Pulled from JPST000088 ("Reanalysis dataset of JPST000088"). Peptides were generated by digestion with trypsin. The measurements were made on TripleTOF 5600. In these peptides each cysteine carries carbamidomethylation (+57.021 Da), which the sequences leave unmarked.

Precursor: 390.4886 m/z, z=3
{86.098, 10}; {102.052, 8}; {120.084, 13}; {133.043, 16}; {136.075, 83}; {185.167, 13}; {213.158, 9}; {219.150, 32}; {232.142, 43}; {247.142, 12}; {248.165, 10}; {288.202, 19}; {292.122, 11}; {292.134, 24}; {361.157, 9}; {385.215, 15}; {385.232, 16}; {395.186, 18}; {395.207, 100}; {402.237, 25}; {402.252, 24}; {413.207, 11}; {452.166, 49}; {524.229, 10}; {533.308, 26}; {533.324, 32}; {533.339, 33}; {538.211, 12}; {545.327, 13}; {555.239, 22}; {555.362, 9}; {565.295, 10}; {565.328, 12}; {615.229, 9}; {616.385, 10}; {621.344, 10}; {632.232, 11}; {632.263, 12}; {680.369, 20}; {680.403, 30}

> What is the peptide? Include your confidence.
YQCYCYGR
P(correct): 99%

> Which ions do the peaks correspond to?
imm. C(cam) 133.043 | imm. Y 136.075 | y2 232.142 | b2 292.134 | y3 395.207 | b3 452.166 | y4-NH3 538.211 | y4 555.239 | b4 615.229

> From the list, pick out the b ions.
b2, b3 and b4.

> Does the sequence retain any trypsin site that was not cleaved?
It has none.

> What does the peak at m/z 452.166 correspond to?
The ion observed at m/z 452.166 is b3. It represents the first 3 residues (YQC), charge 1+.